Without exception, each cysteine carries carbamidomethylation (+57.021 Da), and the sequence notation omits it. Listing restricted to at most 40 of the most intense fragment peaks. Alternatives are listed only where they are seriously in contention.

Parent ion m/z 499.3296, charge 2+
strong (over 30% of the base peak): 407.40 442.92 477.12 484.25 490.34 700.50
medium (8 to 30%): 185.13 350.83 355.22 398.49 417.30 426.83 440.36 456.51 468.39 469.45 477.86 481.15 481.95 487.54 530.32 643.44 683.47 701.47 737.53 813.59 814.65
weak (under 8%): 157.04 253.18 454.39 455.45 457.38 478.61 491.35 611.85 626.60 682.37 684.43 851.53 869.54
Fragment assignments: 157.04 is a2 | 185.13 is b2 | 350.83 is y6++ | 355.22 is b4 | 407.40 is y7++ | 417.30 is y3 | 440.36 is a5 | 442.92 is y8++ | 468.39 is b5 | 490.34 is precursor-H2O++ | 530.32 is y4 | 643.44 is y5 | 682.37 is y6-H2O | 683.47 is y6-NH3 | 700.50 is y6 | 701.47 is y6 isotope | 737.53 is b7 | 813.59 is y7 | 814.65 is y7 isotope | 851.53 is b8
Likeliest peptide: LAIGLLRNK (0.99)
Modifications: none
Mass error: +0.2 ppm
Intensity explained: 66%
Bond coverage: 8 of 8
Species: Bacillus subtilis
Precursor neutral mass: 996.645 Da

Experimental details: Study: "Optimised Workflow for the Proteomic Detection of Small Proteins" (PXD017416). Biological source: Bacillus subtilis subsp. subtilis str. 168. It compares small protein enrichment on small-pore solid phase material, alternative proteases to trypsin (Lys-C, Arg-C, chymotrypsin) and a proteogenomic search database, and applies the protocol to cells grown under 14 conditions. The sample: strain: 168 trp+; material: cells; extract: Lys-C digest; method: LTQ Orbitrap Elite, CID. Digestion: trypsin. MS2 fragmentation method: CID. MS2 resolution: low (0.5 m/z tolerance).